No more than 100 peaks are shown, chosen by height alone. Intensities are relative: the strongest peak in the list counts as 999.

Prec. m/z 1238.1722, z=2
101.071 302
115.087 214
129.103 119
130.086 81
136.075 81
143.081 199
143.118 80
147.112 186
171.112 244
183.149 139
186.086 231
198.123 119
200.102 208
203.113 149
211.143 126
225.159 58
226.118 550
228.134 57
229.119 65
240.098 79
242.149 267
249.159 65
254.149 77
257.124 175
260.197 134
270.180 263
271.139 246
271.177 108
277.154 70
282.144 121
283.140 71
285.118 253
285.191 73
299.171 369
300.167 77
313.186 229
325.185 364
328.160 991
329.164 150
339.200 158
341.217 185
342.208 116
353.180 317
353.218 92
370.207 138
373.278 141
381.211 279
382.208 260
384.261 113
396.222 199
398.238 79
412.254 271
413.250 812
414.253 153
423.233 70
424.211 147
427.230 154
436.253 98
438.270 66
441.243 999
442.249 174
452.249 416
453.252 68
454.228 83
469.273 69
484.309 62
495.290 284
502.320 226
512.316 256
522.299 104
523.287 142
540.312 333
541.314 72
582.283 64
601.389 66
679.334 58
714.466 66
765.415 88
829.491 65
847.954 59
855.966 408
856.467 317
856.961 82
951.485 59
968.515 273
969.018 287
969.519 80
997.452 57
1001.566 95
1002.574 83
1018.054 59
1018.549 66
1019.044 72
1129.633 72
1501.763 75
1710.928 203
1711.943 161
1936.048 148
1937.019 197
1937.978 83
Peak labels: y1 +K at 147.112, y2 +L at 260.197, y3 +L at 373.278, y4 +E at 502.320, y5 +V at 601.389, y6 +L at 714.466, y7 +D at 829.491, y9 +TA at 1001.566, y10 +Q at 1129.633, y15 at 1710.928, y15(2+) at 855.966, y17 +PQ at 1936.048, y17(2+) at 968.515, y18(2+) +V at 1018.054, b2 +AA at 143.081, b3 +Q at 271.139, b4 +G at 328.160, b5 +I at 441.243, b6 +V at 540.312, b8 +PQ at 765.415, y1-H2O at 129.103, y1-NH3 at 130.086, y4-H2O at 484.309, b5-H2O at 423.233, b5-NH3 at 424.211, b6-H2O at 522.299, b6-NH3 at 523.287, a2 at 115.087, a4 at 300.167, a5 at 413.250, a6 at 512.316, int. AQG at 257.124, int. GIV at 270.180, int. QGI at 299.171, int. VPQ at 325.185, int. QPL at 339.200, int. AQGI at 370.207, int. QGIV at 398.238, int. PQPL at 436.253, int. IVPQ at 438.270, int. PLNE at 454.228, int. PLNEQ at 582.283, int. PQPLNE at 679.334, Q immonium at 101.071, b4 13C at 329.164, a5 13C at 414.253, b5 13C at 442.249, b6 13C at 541.314, y15(2+) 13C at 856.467, y15(2+) 13C2 at 856.961, y17(2+) 13C at 969.018, y17(2+) 13C2 at 969.519, y9 13C at 1002.574, y18(2+) 13C at 1018.549, y18(2+) 13C2 at 1019.044, y15 13C at 1711.943
Peptide: AAQGIVPQPLNEQQTADLVELLK [99%]
PTMs: none; Calculated monoisotopic mass: 2474.3381 Da; Bonds covered: 15 of 22; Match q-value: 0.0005; Order taken from the database: P7-Q8, P9-Q13, T15-A16

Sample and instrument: The digesting enzyme was trypsin. Data were collected with HCD fragmentation on Q Exactive.